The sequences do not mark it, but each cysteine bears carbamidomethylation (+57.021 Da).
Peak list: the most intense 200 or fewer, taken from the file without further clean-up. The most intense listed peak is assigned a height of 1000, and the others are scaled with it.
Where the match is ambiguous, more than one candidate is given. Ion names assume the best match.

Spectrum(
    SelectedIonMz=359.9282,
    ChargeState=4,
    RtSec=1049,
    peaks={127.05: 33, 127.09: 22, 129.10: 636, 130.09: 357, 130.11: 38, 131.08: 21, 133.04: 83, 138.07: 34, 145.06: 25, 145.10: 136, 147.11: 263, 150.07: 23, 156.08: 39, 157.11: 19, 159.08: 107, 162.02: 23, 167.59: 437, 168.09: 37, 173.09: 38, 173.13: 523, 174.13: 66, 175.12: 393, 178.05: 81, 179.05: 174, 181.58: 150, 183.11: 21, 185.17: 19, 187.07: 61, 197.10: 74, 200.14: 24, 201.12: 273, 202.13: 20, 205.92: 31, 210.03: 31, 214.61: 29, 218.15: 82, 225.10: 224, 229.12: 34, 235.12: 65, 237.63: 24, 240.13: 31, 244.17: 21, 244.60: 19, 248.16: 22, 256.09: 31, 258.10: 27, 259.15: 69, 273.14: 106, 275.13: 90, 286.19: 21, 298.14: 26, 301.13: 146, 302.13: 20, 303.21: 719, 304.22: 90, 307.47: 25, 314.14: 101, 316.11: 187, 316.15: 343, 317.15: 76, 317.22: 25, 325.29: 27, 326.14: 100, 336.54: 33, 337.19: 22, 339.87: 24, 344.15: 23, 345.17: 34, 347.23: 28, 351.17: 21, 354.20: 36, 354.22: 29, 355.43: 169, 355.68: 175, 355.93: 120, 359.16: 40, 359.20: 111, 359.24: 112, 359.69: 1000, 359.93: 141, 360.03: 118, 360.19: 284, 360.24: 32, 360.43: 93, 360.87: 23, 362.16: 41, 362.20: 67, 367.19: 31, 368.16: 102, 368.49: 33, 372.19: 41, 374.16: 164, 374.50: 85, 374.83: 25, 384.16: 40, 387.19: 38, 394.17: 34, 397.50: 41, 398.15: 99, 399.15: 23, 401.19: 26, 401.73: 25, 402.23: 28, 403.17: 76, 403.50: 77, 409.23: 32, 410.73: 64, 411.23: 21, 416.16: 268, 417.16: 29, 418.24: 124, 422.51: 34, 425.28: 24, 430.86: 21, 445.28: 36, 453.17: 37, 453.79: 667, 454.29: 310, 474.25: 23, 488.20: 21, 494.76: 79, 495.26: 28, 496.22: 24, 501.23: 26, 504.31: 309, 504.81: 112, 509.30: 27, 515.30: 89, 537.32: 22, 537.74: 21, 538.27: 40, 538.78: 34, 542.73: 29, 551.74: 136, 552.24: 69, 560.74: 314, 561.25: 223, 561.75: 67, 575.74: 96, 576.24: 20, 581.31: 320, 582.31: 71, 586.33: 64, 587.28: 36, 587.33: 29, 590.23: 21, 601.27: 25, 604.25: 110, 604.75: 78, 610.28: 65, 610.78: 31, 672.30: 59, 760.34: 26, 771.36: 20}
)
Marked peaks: 129.10 is y1-H2O+ | 130.09 is y1-NH3+ | 560.74 is b10++ | 201.12 is y2-NH3+ | 147.11 is y1+ | 225.10 is b2+ | 561.25 is b10++ isotope | 355.68 is prec-H2O++++ isotope | 355.43 is prec-H2O++++ | 374.16 is b10+++ | 181.58 is b3++ | 359.93 is prec++++ | 551.74 is b10-H2O++ | 355.93 is prec-H2O++++ 2nd isotope | 374.50 is b10+++ isotope | 218.15 is y2+ | 494.76 is y9++ | 197.10 is a2+ | 552.24 is b10-H2O++ isotope | 259.15 is y5++ | 561.75 is b10++ 2nd isotope | 610.28 is b11++ | 362.16 is b3+ | 538.27 is y10++ | 130.11 is y1-H2O+ isotope | 538.78 is y10++ isotope | 610.78 is b11++ isotope | 495.26 is y9++ isotope | 307.47 is b8+++ | 601.27 is b11-H2O++ | 374.83 is b10+++ 2nd isotope | 317.22 is y3+ | 401.73 is y7++ | 200.14 is y2-H2O+ | 496.22 is b9++ | 344.15 is b3-H2O+ | 488.20 is b5-H2O+ | 430.86 is b12+++ | 202.13 is y2-NH3+ isotope | 244.60 is b5-H2O++
Peptide call: HSHSGEERAEVAK - 99%
Monoisotopic mass: 1435.6804 Da
Precursor error: +2.3 ppm
From protein: Cyclin-dependent kinase 13 (CDK13, Q14004)
Residues: 235-247
Species: Homo sapiens
Precursor neutral mass: 1435.684 Da
Order taken from the database: H1-S2, G5-E6, E7-R8

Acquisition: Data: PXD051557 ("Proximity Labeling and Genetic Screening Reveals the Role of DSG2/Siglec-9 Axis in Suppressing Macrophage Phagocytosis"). The sample under study is from Homo sapiens. Conditions of this sample: strain: A375 melanoma cell line; material: cells; extract: streptavidin enrichment of biotinylated proteins. Enzyme: trypsin. Acquisition details: instrument Q Exactive, fragmentation HCD.